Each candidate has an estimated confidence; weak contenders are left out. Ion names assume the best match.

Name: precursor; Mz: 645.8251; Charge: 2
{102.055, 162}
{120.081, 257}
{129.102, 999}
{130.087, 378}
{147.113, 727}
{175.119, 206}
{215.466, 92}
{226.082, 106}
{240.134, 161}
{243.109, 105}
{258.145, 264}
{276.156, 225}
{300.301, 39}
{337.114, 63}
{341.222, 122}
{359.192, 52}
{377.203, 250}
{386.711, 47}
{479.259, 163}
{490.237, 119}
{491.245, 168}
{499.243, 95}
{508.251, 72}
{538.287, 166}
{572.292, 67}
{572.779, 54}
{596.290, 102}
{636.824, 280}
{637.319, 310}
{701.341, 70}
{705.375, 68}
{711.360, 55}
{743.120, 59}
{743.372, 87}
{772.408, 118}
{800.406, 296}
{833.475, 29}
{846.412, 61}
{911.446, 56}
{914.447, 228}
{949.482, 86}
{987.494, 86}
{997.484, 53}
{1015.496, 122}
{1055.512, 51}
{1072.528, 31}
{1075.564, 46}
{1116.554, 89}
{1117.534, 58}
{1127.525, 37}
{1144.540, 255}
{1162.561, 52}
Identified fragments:
129.102,y1-H2O
147.113,y1
130.087,y1-NH3
637.319,p-NH3²⁺
800.406,b8
636.824,p-H2O²⁺
258.145,y2-H2O
120.081,F immonium
1144.540,b11
377.203,y3
914.447,b9
276.156,y2
491.245,y4
479.259,y9²⁺
102.055,E immonium
1015.496,b10
490.237,b4
772.408,a8
499.243,b10-H2O²⁺
987.494,a10
508.251,b10²⁺
701.341,b7
572.292,y11²⁺
572.779,b11²⁺
997.484,b10-H2O
359.192,y3-H2O
1055.512,y10-NH3
1072.528,y10
Rank 1: FADRGPGVNTEK
Estimated confidence: 99%
Modified residues: none; Calculated mass: 1289.6364 Da; Matched intensity: 75%; Cleavages seen: 9 of 11; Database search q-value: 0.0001

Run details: The sample was sourced from Mus musculus. Conditions of this sample: material: nuclear extract; extract: GFP-trap immunoprecipitate. Peptides were produced with trypsin as the protease. The peptide ions were fragmented by HCD; the mass spectrometer was Q Exactive HF-X.